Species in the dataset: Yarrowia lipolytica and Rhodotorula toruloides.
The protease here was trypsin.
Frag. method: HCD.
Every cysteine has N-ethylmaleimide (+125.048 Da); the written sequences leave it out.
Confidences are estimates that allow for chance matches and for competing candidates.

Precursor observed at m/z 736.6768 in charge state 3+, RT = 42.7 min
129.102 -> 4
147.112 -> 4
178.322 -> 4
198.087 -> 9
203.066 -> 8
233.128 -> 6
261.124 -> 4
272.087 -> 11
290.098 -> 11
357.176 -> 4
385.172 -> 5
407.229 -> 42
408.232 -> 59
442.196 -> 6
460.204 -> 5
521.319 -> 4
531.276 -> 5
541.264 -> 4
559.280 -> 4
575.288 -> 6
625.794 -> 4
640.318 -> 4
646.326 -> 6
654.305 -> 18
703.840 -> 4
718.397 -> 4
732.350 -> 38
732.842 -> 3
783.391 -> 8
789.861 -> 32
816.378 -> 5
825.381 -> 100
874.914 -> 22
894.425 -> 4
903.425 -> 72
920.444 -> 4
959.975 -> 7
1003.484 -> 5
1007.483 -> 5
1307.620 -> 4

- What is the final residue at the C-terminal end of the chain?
  Arginine [R].

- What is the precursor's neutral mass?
  2207.009 Da = 3 × (m/z − 1.00728).

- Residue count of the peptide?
  Number of residues: 23.

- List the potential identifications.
  SDSLGVADGVGGWSHHAGANSAR
Reliability: 0.99
Not ruled out: none

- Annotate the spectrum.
  y17^2	825.381
y19^2	903.425
y15^2	732.350
y16^2	789.861
y18^2	874.914
y13^2	654.305
b3-H2O	272.087
b3	290.098
y8	783.391
b2	203.066
y20^2	959.975
y7	646.326
b5-H2O	442.196
y6	575.288
y17-H2O^2	816.378
b5	460.204
y10	1007.483
b4-H2O	385.172
y21^2	1003.484
y12^2	625.794
y14^2	703.840
y20^3	640.318
y9	920.444
y19-H2O^2	894.425
b6-H2O	541.264